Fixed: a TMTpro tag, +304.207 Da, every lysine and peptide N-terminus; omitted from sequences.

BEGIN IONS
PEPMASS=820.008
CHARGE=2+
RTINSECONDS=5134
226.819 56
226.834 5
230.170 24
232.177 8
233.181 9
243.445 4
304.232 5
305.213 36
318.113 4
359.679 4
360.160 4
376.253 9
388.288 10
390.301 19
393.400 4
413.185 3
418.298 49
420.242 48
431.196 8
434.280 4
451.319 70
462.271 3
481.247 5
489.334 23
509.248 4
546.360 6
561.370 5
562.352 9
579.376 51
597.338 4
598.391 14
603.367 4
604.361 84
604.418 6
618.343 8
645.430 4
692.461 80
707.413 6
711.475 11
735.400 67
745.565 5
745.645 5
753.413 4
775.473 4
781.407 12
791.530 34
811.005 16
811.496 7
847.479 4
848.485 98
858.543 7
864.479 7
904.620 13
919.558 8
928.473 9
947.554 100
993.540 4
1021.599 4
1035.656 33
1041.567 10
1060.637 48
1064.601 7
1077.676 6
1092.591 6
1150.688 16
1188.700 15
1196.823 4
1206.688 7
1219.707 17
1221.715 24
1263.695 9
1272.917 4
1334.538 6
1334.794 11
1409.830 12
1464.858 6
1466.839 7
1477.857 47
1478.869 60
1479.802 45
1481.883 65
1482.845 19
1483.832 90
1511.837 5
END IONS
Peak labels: 947.554 -> b6, 848.485 -> b5, 604.361 -> b3, 692.461 -> y3, 451.319 -> y1, 735.400 -> b4, 579.376 -> y2, 418.298 -> b1, 1060.637 -> b7, 305.213 -> cleaved tag, 791.530 -> y4, 1035.656 -> y6, 1221.715 -> y8, 489.334 -> b2, 390.301 -> a1, 811.005 -> prec-H2O++, 1150.688 -> y7, 1188.700 -> b8, 904.620 -> y5, 562.352 -> y2-NH3, 431.196 -> internal ADML, 919.558 -> a6, 811.496 -> prec-NH3++, 561.370 -> y2-H2O, 360.160 -> internal DML, 318.113 -> internal ADM
Candidate peptides:
- LADMLVLQK [0.99]
Formula: C62[13C]14H133N13[15N]4O19S; Monoisotopic mass: 1638.0035 Da; Share of listed intensity explained: 54%; Bond coverage: 8 of 8; Protein match: EVE domain-containing protein (Bd1315, Q6MNE3); Organism: Bdellovibrio bacteriovorus; Measured neutral mass: 1638.001 Da

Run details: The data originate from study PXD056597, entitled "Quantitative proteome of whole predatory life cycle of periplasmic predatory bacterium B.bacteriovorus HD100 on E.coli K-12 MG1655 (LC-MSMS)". Taxonomy: Bdellovibrio bacteriovorus HD100. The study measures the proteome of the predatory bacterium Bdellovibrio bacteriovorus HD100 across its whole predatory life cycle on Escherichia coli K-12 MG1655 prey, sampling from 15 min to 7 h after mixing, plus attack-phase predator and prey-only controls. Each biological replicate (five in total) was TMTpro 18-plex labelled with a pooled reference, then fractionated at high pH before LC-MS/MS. Protein digestion was performed with trypsin. The spectra were recorded on Orbitrap Fusion Lumos.